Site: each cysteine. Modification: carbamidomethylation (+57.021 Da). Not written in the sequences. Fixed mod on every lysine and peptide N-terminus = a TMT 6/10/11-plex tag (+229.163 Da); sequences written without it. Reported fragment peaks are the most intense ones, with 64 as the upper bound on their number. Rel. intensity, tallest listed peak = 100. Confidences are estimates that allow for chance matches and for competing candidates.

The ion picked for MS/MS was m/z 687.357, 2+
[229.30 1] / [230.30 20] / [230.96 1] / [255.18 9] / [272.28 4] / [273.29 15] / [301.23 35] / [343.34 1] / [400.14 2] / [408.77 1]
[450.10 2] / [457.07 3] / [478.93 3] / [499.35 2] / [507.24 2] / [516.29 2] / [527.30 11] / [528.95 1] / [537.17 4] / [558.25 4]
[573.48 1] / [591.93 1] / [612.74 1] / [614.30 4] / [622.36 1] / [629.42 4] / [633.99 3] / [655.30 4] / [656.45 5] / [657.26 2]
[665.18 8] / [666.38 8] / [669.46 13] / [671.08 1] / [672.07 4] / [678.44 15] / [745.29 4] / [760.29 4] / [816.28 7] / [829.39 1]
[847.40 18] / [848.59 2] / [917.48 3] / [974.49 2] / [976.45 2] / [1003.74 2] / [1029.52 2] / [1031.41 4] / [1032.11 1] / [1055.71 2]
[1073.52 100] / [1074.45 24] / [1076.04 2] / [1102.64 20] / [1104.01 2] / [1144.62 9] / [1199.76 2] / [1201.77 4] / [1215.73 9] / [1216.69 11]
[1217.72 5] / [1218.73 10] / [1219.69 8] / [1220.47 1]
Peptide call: APESMATGGAPR (confidence 0.99)
Modified residues: only the fixed ones | Chemical formula: C54[13C]4H97N16[15N]O19S | Share of listed intensity explained: 64% | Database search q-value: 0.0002 | Order not fixed by the main ion series: P2-E3
Identified fragments: 272.28 (y2), 457.07 (y5), 558.25 (y6), 629.42 (y7), 760.29 (y8), 847.40 (y9), 1073.52 (y11), 537.17 (y11^2+), 301.23 (b1), 527.30 (b3), 614.30 (b4), 745.29 (b5), 816.28 (b6), 917.48 (b7), 1031.41 (b9), 1102.64 (b10), 1199.76 (b11), 255.18 (y2-17), 273.29 (a1), 678.44 (p-18^2+), 848.59 (y9 M+1), 1074.45 (y11 M+1)

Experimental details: This sample is of Paratrimastix pyriformis origin. Sample details: material: cells; tmt channels: differential centrifugation subcellular fractions (LOPIT). The sample was digested using trypsin. Fragment spectra were generated by CID and measured on Orbitrap Fusion. MS2 resolution: low (0.5 m/z tolerance).